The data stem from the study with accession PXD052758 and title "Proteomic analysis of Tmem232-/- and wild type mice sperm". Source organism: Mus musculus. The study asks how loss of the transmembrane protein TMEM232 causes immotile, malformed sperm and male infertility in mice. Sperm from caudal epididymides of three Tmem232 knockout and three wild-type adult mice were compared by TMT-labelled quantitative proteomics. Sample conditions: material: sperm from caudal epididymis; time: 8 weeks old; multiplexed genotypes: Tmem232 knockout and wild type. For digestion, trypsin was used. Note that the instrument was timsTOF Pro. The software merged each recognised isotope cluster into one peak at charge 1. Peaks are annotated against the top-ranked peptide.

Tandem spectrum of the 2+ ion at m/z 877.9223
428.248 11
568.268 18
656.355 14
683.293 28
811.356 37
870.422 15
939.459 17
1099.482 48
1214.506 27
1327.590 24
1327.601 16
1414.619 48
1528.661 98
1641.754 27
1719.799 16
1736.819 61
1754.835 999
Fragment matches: y4 = 568.268 | y5 = 683.293 | y6 = 811.356 | y7 = 939.459 | y8 = 1099.482 | y9 = 1214.506 | y10 = 1327.590 | y11 = 1414.619 | y12 = 1528.661 | y13 = 1641.754 | b4 = 428.248 | b6 = 656.355 | p = 1754.835
First choice: LLNSLDC[Carbamidomethyl]KQDEYTR
Match confidence: 99%
PTMs: carbamidomethylation on C7 | Chemical formula: C73H119N21O27S | Precursor error: -0.3 ppm | Intensity explained: 93% | Backbone bonds with an ion: 10 of 13 | From protein: Armadillo repeat-containing protein 12 (Armc12, Q80X86) | Protein positions: 73-86 | Taxon: Mus musculus | Observed mass: 1753.830 Da | Order not fixed by the main ion series: E11-R14